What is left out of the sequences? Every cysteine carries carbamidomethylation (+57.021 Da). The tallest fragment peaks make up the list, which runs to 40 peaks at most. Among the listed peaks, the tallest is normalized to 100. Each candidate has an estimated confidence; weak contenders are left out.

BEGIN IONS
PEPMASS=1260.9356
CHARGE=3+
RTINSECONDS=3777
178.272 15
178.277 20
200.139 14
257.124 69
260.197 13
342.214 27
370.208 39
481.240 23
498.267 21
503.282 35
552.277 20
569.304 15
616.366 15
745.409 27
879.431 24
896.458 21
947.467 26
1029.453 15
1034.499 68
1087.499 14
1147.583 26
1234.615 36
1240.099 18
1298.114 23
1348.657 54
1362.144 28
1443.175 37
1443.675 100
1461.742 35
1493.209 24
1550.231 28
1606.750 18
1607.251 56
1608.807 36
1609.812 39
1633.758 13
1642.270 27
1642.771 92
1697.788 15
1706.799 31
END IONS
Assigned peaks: y2 260.197, y4 503.282, y5 616.366, y6 745.409, y8 947.467, y9 1034.499, y10 1147.583, y11 1234.615, y12 1348.657, y13 1461.742, y14 1608.807, y21^2 1240.099, y24^2 1443.175, y27^2 1606.750, y28^2 1642.270, b3 257.124, b4 370.208, b5 498.267, b6 569.304, b9 896.458, y28-17^2 1633.758, y29-17^2 1697.788, b5-17 481.240, b6-17 552.277, b9-17 879.431, a4 342.214, y24^2 M+1 1443.675, y27^2 M+1 1607.251, y14 M+1 1609.812, y28^2 M+1 1642.771
Candidate peptides:
1. AANLQANNVYQDNERDQEVFLNSLSSDEINELK [confident]
Formula: C159H250N46O61; Theoretical neutral mass: 3779.7875 Da; Mass error: -0.7 ppm; Intensity explained: 83%; Backbone bonds with an ion: 17 of 32; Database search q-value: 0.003; Source protein: DNA replication licensing factor MCM6 (MCM6, P53091); Position in protein: 485-517; Organism: Saccharomyces cerevisiae; Measured neutral mass: 3779.785 Da; Peptide ends: one end was not made by the enzyme

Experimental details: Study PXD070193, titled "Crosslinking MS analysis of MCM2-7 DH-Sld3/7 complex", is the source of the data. The sample was taken from Saccharomyces cerevisiae. Crosslinking mass spectrometry was used to check the 3D organisation of the phosphorylated MCM2-7 double hexamer bound to Sld3-Sld7, especially the flexible Sld3/7 regions, in support of cryo-EM models. A single BS3-crosslinked preparation was digested and fractionated by size exclusion chromatography, and each fraction was analysed by LC-MS/MS, with some fractions injected twice. Experimental condition: run type: fraction series; material: purified MCM2-7 double hexamer-Sld3/Sld7 protein complex; treatment: BS3 crosslinking; dose: 5 mM BS3; extract: tryptic peptides, size exclusion enriched crosslinked peptides; fraction: SEC fraction 7. The digesting enzyme was trypsin. Mass spectrometer: Orbitrap Fusion Lumos.